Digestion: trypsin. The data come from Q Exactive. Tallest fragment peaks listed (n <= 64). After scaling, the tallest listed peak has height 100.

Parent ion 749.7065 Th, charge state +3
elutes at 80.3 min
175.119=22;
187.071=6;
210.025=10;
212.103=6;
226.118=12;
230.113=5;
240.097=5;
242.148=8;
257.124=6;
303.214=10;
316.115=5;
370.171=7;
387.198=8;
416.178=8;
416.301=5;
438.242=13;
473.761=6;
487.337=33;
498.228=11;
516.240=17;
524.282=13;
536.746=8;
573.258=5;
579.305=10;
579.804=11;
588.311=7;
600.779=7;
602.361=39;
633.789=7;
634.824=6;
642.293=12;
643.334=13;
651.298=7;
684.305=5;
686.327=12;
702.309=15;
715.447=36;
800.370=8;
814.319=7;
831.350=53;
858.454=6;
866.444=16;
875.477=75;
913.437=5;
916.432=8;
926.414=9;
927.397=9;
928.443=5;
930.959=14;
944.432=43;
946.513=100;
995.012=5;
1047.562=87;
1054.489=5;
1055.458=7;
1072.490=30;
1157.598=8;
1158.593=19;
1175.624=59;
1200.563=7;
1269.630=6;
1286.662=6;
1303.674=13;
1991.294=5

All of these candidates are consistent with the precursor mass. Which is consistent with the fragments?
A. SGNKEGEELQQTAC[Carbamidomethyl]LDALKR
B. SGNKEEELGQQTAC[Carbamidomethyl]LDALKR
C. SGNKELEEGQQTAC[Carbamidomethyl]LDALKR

A; SGNKEGEELQQTAC[Carbamidomethyl]LDALKR. Matched b and y fragment ions: 30 for A, 26 for B and 26 for C.

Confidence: 99%
Marked peaks:
y1+ 175.12
int(EG) 187.07
int(QT-H2O) 212.10
int(QT) 230.11
int(LQ) 242.15
int(QQ) 257.12
y2+ 303.21
int(EGE) 316.12
b4-NH3+ 370.17
b4+ 387.20
b8++ 416.18
y3+ 416.30
y7++ 438.24
y8++ 473.76
y4+ 487.34
b5-H2O+ 498.23
b5+ 516.24
y9++ 524.28
b10++ 536.75
b6+ 573.26
y10-H2O++ 579.31
y10-NH3++ 579.80
y10++ 588.31
b11++ 600.78
y5+ 602.36
b12-H2O++ 642.29
y11-H2O++ 643.33
b12++ 651.30
b7-H2O+ 684.31
b7+ 702.31
y6+ 715.45
b8-NH3+ 814.32
b8+ 831.35
y7-NH3+ 858.45
y15++ 866.44
y7+ 875.48
a9+ 916.43
b9-H2O+ 926.41
b9-NH3+ 927.40
y16++ 930.96
b9+ 944.43
y8+ 946.51
y17++ 995.01
y9+ 1047.56
b10-H2O+ 1054.49
b10-NH3+ 1055.46
b10+ 1072.49
y10-H2O+ 1157.60
y10-NH3+ 1158.59
y10+ 1175.62
b11+ 1200.56
y11-NH3+ 1286.66
y11+ 1303.67